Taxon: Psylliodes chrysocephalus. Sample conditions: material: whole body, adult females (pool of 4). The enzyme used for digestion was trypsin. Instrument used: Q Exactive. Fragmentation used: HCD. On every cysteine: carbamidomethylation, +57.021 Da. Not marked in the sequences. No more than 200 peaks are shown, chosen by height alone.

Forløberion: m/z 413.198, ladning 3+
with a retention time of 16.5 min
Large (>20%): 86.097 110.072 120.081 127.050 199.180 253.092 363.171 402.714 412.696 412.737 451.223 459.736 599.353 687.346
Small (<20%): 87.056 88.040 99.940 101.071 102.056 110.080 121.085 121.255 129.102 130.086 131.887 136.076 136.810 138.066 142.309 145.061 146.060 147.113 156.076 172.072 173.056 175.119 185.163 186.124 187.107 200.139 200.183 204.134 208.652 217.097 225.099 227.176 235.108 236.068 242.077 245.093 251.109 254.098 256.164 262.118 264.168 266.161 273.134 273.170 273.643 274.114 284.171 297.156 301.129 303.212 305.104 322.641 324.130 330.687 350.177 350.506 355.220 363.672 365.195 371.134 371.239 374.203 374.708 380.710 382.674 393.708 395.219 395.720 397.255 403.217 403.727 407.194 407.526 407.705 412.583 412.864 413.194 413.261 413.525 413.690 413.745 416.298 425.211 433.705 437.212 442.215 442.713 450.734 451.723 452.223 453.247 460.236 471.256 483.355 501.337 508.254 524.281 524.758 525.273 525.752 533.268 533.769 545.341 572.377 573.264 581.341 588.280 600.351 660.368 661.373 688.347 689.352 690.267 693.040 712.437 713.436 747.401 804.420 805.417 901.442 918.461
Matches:
* GDFNGSDEIKR 0.99
Modifications: none
Monoisotopic mass: 1236.5735 Da
Intensity explained: 41%
Bonds covered: 9 of 10
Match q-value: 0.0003
Organism: Psylliodes chrysocephalus
Observed mass: 1236.572 Da
Residues the ladder does not order: G1-D2
Fragment annotation:
mz,ion
86.10,imm L/I
87.06,imm N
88.04,imm D
102.06,imm E
120.08,imm F
121.09,imm F+i
145.06,a2
172.07,internal NG
173.06,b2
175.12,y1
200.14,y3-NH3²⁺
208.65,y3²⁺
262.12,internal FN
264.17,y4-H2O²⁺
273.17,y4²⁺
303.21,y2
330.69,y5²⁺
365.20,y6-H2O²⁺
374.20,y6²⁺
374.71,y6²⁺+i
393.71,y7-H2O²⁺
402.71,y7²⁺
403.22,y7²⁺+i
407.19,precursor-H2O³⁺
407.53,precursor-H2O³⁺+i
416.30,y3
450.73,y8-H2O²⁺
451.22,y8-NH3²⁺
451.72,y8-NH3²⁺+i
452.22,y8-NH3²⁺+2i
459.74,y8²⁺
460.24,y8²⁺+i
524.76,y9-NH3²⁺
533.27,y9²⁺
533.77,y9²⁺+i
545.34,y4
660.37,y5
661.37,y5+i
747.40,y6
804.42,y7
805.42,y7+i
901.44,y8-NH3
918.46,y8